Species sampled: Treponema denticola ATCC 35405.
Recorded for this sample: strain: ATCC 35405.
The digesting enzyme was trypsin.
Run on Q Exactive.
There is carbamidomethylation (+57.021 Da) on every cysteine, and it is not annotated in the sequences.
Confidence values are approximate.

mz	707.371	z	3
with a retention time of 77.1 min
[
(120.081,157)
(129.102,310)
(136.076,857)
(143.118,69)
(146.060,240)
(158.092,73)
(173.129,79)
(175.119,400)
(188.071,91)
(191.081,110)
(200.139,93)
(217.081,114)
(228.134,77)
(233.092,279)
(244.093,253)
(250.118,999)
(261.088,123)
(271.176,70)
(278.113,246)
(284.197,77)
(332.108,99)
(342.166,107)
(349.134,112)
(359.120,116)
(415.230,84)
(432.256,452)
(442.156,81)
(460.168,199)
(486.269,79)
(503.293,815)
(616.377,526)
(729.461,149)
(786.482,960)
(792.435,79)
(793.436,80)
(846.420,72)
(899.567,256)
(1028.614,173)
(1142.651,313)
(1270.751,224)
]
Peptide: NYTDDQIKNEIGLLAGSIR
Certainty: high
Modified residues: none; Formula: C91H150N26O32; Monoisotopic mass: 2119.0909 Da; Matched intensity: 79%; Protein's organism: Treponema denticola; Neutral mass: 2119.091 Da
Fragment matches:
136.076 → Imm-Y
158.092 → y1-NH3+
175.119 → y1+
217.081 → int. TD
244.093 → int. DQ
250.118 → a2+
261.088 → b2-NH3+
271.176 → y2-NH3+
278.113 → b2+
284.197 → int. IGL
332.108 → int. TDD
359.120 → int. DDQ
415.230 → y4-NH3+
432.256 → y4+
460.168 → int. TDDQ
486.269 → y5-NH3+
503.293 → y5+
616.377 → y6+
729.461 → y7+
786.482 → y8+
899.567 → y9+
1028.614 → y10+
1142.651 → y11+
1270.751 → y12+